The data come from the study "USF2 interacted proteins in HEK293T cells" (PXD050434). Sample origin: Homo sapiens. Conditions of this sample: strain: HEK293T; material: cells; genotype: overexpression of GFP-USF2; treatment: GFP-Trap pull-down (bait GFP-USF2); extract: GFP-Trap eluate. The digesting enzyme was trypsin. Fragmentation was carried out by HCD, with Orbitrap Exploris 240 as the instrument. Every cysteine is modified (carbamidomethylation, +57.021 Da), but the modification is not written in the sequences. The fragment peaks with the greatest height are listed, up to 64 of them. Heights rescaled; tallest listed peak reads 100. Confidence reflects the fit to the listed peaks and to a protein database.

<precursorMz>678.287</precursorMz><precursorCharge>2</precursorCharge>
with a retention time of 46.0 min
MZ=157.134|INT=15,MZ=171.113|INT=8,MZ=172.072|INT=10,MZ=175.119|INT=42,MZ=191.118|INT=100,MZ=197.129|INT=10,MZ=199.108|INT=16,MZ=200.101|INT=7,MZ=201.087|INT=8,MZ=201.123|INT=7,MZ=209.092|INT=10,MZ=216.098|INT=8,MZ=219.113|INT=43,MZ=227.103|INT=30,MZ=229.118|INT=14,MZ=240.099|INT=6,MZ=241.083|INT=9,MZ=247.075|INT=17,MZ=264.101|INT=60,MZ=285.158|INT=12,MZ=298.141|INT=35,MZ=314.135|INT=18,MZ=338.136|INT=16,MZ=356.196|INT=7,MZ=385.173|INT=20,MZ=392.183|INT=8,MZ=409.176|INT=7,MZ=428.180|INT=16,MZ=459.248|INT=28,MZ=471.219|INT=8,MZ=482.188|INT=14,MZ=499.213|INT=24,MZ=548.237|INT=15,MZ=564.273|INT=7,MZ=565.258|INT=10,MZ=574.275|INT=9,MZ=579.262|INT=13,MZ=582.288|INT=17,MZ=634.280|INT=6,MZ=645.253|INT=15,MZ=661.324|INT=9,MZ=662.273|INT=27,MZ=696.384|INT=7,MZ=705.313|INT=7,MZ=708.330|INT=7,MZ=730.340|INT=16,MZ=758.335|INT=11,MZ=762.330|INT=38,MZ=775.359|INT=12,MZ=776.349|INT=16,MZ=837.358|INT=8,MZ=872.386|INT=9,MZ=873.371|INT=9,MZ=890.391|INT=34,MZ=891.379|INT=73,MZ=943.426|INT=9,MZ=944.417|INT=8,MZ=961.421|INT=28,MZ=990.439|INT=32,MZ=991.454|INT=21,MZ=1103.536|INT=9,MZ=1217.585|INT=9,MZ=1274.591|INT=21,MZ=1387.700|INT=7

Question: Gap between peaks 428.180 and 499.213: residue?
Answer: A difference of 71.033 is observed; it matches alanine (A), residue mass 71.037.

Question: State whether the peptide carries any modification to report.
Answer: Negative.

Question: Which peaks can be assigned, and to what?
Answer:
y2 264.101
b4 428.180
b5 499.213
b6 662.273
b7 775.359
b8 890.391
b9 961.421
y2-NH3 247.075
b5-NH3 482.188
b6-NH3 645.253
b7-NH3 758.335
b8-H2O 872.386
b8-NH3 873.371
b9-H2O 943.426
b9-NH3 944.417
a3 285.158
a5 471.219
a6 634.280
internal PTD 314.135
internal PTDA 385.173
internal YLD 392.183
internal PTDAY 548.237

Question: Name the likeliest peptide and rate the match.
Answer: NPTDAYLDAMMN, probability 0.99

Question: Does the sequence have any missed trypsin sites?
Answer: Zero.

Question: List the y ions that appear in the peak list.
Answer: y2.

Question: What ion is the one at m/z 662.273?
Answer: The peak at m/z 662.273 belongs to b6, i.e. the first 6 residues (NPTDAY), charge 1+.